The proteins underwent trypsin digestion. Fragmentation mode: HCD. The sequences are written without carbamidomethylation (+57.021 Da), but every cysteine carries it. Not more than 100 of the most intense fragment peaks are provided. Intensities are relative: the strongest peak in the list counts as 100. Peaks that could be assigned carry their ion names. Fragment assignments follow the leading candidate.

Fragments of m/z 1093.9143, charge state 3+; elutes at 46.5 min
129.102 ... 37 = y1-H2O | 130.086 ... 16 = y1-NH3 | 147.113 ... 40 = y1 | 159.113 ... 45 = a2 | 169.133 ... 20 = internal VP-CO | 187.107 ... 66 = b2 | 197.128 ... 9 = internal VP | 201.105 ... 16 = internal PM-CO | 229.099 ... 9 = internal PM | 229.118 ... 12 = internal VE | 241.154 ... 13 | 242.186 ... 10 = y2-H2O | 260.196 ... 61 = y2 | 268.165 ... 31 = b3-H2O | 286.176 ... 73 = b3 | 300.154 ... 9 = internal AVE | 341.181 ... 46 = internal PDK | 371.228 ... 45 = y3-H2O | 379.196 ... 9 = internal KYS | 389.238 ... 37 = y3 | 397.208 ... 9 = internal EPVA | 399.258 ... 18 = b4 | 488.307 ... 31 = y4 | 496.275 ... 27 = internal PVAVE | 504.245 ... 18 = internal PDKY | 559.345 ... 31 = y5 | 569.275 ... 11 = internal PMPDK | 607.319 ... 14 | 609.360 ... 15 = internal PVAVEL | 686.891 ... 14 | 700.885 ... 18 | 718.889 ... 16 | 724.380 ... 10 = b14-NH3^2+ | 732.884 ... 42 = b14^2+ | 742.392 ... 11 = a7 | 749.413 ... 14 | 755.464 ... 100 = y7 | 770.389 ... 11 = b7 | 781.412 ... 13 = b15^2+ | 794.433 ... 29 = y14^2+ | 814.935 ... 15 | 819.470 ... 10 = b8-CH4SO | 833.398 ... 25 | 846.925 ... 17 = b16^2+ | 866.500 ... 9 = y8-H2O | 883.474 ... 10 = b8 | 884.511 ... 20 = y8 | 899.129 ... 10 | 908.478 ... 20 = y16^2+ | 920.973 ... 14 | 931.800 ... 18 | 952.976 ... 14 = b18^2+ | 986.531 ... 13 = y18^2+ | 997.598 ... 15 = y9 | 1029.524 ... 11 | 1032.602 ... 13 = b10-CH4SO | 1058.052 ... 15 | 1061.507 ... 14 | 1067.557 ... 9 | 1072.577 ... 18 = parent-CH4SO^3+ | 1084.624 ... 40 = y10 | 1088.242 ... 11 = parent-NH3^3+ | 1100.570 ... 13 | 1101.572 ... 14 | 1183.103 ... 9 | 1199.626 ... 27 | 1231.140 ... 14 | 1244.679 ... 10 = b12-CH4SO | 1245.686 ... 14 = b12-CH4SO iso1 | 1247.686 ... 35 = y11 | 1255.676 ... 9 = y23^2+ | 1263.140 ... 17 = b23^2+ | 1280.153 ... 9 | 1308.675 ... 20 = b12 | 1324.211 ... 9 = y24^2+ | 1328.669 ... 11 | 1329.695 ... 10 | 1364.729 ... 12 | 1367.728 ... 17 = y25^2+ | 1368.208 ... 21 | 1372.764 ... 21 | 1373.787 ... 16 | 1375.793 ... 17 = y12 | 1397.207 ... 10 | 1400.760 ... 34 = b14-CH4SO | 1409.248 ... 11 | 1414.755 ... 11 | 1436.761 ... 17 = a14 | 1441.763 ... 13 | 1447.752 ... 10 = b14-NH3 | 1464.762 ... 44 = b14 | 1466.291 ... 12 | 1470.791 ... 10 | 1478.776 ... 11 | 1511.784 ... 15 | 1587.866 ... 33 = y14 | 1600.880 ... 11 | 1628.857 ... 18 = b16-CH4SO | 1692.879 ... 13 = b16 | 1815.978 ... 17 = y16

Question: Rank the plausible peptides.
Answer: SVVLM[Oxidation]SHLGRPDGVPMPDKYSLEPVAVELK 99%

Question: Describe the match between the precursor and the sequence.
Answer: Expected m/z 1093.9087; deviation +5.1 ppm.

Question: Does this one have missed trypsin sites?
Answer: No cut occurred after K19, so the count is 1.